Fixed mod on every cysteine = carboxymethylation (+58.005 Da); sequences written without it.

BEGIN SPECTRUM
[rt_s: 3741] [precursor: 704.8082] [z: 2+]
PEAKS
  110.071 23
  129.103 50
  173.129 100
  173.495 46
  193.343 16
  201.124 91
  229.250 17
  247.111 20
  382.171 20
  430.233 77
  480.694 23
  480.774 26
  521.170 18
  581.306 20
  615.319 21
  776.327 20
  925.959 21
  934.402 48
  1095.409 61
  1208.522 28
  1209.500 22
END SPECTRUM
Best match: TVLCGTCGQPADK 99%
PTMs: only the fixed ones
Elemental formula: C56H93N15O23S2
Calculated monoisotopic mass: 1407.6010 Da
Mass error: +0.6 ppm
Intensity explained: 65%
Cleavages seen: 6 of 12
Species: Homo sapiens
Peak assignments:
- y4, 430.233
- y6, 615.319
- y7, 776.327
- y9, 934.402
- y10, 1095.409
- y11, 1208.522
- b2, 201.124
- y1-H2O, 129.103
- a2, 173.129

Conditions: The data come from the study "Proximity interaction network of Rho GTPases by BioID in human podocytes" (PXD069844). Organism of origin: Homo sapiens. The peptides result from digestion with trypsin. The measurements were made on Orbitrap Fusion.